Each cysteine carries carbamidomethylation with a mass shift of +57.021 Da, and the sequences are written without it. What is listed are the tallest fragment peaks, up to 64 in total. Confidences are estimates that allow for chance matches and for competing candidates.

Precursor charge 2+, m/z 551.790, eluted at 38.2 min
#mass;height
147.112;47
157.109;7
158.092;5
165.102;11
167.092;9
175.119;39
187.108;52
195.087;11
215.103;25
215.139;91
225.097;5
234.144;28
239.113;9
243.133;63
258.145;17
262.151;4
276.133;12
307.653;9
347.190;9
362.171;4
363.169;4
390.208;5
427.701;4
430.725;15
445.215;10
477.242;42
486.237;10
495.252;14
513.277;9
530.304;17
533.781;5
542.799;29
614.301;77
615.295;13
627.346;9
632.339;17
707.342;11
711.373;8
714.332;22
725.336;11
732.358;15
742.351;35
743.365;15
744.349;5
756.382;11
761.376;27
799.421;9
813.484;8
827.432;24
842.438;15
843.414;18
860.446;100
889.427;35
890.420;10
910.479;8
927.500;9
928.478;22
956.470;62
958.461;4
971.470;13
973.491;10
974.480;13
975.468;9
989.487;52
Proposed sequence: LEVEREAEK 0.99
Mods: none
Calculated mass: 1101.5666 Da
Explained intensity: 50%
Species: Homo sapiens
Measured neutral mass: 1101.565 Da
Peaks accounted for:
* 860.446 = y7
* 215.139 = a2
* 243.133 = b2
* 956.470 = b8
* 989.487 = y8
* 147.112 = y1
* 761.376 = y6
* 827.432 = b7
* 928.478 = a8
* 843.414 = y7-NH3
* 632.339 = y5
* 258.145 = y2-H2O
* 743.365 = y6-H2O
* 842.438 = y7-H2O
* 430.725 = y7^2+
* 495.252 = y8^2+
* 971.470 = y8-H2O
* 756.382 = b6
* 486.237 = y8-H2O^2+
* 347.190 = y3
* 627.346 = b5
* 744.349 = y6-NH3

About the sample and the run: The biological material was derived from Homo sapiens. Experimental condition: material: primary meningeal cells; extract: tryptic digest, total proteome. Protease for the digest: trypsin. Acquisition instrument: Q Exactive HF.